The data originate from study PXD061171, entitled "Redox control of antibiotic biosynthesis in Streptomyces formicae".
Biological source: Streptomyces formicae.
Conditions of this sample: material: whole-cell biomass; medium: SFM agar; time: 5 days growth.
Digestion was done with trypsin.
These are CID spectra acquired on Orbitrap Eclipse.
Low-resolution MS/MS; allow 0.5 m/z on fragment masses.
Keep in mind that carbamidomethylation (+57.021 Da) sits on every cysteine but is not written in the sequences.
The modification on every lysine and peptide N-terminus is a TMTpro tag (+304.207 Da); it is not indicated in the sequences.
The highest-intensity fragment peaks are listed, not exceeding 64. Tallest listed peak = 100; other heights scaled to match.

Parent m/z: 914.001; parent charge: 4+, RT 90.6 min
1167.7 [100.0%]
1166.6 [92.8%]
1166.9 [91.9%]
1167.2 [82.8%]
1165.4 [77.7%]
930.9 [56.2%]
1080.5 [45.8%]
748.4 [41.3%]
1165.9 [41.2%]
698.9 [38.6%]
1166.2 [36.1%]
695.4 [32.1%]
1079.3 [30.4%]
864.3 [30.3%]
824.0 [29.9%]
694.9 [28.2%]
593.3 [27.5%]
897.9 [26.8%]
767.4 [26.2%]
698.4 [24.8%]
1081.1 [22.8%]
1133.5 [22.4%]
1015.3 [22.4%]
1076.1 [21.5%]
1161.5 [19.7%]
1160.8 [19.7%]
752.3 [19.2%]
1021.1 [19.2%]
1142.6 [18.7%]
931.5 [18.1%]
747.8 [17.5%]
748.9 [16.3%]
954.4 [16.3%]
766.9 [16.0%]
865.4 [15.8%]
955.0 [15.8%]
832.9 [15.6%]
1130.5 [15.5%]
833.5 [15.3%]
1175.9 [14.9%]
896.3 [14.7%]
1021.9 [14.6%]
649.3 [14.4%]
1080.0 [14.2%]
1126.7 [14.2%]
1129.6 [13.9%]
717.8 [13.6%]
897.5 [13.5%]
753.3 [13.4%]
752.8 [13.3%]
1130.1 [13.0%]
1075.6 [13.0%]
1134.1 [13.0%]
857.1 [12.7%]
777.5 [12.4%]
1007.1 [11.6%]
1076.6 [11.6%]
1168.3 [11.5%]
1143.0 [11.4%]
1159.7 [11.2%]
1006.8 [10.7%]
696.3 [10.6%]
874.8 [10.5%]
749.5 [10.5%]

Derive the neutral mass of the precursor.
With 1.00728 as the proton mass, (m/z − 1.00728) × 4 = 3651.975 Da.

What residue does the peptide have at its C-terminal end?
It is arginine (R).

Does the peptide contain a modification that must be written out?
Modifications to report: none.

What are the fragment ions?
| m/z | ion |
|---|---|
| 930.9 | y14++ or y20+++ |
| 1080.5 | y17++ |
| 698.9 | b7++ |
| 864.3 | b5 |
| 593.3 | y5 |
| 865.4 | b5 isotope |
| 1126.7 | y7 |
| 1129.6 | y18++ |
| 1075.6 | b15++ |

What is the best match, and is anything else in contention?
{"DSEIDKVVGLEIGADDYVTKPFSSR": 0.99}

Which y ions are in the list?
y5, y7, y17 and y18.

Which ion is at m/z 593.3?
Assignment for m/z 593.3: y5, i.e. the last 5 residues (PFSSR), charge 1+.

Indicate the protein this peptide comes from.
Sensory transduction protein RegX3 (KY5_3736c, A0A291QBA7), residues 82 to 106 (other genes whose proteins hold it: 1).